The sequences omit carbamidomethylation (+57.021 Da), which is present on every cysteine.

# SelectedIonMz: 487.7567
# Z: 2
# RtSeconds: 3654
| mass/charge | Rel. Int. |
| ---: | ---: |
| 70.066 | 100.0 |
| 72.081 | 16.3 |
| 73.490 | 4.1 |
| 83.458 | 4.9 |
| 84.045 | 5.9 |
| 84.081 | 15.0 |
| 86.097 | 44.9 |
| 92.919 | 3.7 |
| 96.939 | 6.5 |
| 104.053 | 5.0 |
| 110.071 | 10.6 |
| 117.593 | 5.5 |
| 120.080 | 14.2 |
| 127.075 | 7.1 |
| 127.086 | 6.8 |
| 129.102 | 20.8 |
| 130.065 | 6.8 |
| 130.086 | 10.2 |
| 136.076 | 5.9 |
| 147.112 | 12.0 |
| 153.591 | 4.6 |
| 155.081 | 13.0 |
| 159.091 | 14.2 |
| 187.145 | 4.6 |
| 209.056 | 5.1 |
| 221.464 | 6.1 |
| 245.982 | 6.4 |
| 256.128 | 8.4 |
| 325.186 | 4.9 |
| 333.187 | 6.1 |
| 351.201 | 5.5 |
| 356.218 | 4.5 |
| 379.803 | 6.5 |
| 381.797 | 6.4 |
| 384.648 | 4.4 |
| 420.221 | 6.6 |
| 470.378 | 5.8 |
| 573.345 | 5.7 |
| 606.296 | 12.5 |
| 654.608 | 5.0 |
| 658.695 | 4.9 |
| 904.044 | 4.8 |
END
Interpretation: PGTLWSWK - 99%
Chemical formula: C48H67N11O11; Calculated mass: 973.5022 Da; Precursor error: -3.4 ppm; Explained intensity: 61%; Bond coverage: 6 of 7; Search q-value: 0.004; Precursor neutral mass: 973.499 Da
Fragment matches:
| m/z | ion |
|---|---|
| 70.066 | immonium P |
| 84.081 | immonium K-NH3 |
| 86.097 | immonium L/I |
| 127.086 | a2 |
| 129.102 | y1-H2O |
| 130.086 | y1-NH3 |
| 147.112 | y1 |
| 155.081 | b2 |
| 159.091 | immonium W |
| 256.128 | b3 |
| 333.187 | y2 |
| 351.201 | b4-H2O |
| 420.221 | y3 |
| 606.296 | y4 |

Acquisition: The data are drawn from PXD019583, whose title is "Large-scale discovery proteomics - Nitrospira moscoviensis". Sampled organism(s): Nitrospira moscoviensis. Experimental condition: run type: fraction series; strain: M-1; genome: NZ_CP011801.1; material: cells; medium: NOB mineral salts medium with nitrite; setting: membrane bioreactor, steady state; extract: soluble protein fraction, high pH reversed-phase fractionated; fraction: high pH fraction 7. The sample was digested using trypsin. The data come from Q Exactive.